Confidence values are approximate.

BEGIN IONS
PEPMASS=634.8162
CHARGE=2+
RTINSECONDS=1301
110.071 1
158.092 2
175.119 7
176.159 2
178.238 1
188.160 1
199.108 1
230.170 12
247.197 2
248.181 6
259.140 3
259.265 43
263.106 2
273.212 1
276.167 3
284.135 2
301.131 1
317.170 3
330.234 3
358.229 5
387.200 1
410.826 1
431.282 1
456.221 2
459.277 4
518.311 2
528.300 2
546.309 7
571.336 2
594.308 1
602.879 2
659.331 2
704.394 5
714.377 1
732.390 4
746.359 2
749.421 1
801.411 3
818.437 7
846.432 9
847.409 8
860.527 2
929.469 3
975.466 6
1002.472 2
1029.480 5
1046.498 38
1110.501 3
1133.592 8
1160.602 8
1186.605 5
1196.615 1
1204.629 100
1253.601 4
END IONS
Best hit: [TMT6plex]-QTSWNM[Oxidation]TR
Posterior probability: 99%
Mods: a TMT 6/10/11-plex tag on the N-terminus and oxidation on M6
Calculated mass: 1267.6182 Da
Error: -0.3 ppm
Bond coverage: 7 of 7
From protein: Penicillin-binding protein 1F (pbpF, P38050)
Position in protein: 507-514
Observed mass: 1267.618 Da
Stretches of unproven order: none
Ions assigned:
158.092	y1-NH3
175.119	y1
230.170	intact tag
259.140	y2-NH3
276.167	y2
330.234	a1
358.229	b1
431.282	a2
459.277	b2
518.311	a3
528.300	b3-H2O
546.309	b3
659.331	y5-CH4SO
704.394	a4
714.377	b4-H2O
732.390	b4
746.359	y6-CH4SO
818.437	a5
846.432	b5
847.409	y7-CH4SO
929.469	b6-CH4SO

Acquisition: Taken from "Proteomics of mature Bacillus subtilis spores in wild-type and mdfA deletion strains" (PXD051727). Organism(s): Bacillus subtilis PY79. Conditions of this sample: strain: PY79; material: mature spores; extract: high pH reversed-phase peptide fraction; fraction: 5. Protease: trypsin. Acquisition was done on Orbitrap Fusion.